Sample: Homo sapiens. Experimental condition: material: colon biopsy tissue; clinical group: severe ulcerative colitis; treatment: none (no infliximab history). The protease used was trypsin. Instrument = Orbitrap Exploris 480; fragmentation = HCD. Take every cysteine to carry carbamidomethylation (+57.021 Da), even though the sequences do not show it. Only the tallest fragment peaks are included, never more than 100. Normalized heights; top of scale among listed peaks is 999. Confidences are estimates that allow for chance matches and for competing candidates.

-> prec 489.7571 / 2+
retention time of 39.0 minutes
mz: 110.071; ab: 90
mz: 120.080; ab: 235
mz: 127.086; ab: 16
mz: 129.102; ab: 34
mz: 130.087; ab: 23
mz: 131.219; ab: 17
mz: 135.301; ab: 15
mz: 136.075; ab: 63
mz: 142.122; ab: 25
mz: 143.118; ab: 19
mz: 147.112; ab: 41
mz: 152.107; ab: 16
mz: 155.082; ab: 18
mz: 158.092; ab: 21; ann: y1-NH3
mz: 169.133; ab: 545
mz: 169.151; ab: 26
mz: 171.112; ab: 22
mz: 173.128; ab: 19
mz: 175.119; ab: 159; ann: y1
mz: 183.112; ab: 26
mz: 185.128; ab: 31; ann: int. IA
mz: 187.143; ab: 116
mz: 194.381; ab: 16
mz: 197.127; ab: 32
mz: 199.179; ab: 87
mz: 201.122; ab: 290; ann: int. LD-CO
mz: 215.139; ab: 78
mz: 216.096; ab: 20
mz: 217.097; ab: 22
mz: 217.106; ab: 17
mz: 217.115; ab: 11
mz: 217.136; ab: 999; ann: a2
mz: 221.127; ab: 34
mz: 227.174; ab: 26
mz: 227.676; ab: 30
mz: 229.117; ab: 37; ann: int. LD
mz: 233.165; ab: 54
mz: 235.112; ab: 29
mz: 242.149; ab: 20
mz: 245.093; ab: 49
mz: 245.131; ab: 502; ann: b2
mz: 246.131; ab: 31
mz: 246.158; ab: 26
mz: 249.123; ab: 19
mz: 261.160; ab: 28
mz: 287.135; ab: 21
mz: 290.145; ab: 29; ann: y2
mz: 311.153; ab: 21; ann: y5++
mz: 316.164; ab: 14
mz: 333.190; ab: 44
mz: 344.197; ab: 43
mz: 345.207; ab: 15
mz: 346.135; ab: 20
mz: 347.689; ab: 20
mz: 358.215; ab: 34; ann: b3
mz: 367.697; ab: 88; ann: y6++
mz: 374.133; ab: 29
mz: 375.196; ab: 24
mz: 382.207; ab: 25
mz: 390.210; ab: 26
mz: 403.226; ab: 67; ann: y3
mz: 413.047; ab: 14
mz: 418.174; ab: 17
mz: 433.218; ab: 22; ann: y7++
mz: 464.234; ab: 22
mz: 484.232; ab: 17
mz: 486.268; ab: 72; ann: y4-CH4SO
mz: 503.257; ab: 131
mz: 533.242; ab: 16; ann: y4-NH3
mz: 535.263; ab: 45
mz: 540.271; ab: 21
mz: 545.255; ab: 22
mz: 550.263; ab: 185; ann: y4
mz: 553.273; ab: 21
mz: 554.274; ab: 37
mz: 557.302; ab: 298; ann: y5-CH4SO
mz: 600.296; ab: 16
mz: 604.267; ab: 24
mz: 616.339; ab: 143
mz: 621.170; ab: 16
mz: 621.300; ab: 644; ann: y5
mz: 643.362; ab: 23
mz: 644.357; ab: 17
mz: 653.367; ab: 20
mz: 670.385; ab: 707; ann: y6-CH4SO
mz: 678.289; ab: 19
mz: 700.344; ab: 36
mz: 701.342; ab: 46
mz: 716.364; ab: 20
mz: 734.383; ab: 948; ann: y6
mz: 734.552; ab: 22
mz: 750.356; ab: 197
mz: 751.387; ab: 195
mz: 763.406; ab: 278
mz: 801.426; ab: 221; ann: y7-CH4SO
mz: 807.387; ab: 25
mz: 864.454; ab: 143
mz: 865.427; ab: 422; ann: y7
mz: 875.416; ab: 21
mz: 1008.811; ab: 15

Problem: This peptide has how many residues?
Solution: Length: 8 residues.

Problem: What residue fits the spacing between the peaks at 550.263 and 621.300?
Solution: The separation is 71.037, consistent with alanine (A) at residue mass 71.037.

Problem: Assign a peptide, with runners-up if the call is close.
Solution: IMIAM(+15.99)LDR (0.99)

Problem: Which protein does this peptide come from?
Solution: Grancalcin (GCA, P28676), residues 96 to 103.

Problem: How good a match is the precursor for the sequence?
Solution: We calculate m/z 489.7592, so the error is -4.2 ppm.

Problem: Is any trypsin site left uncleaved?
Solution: Missed cleavages: none.

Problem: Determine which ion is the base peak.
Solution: Identity of m/z 217.136: a2 - the first 2 residues (IM), charge 1+, minus CO.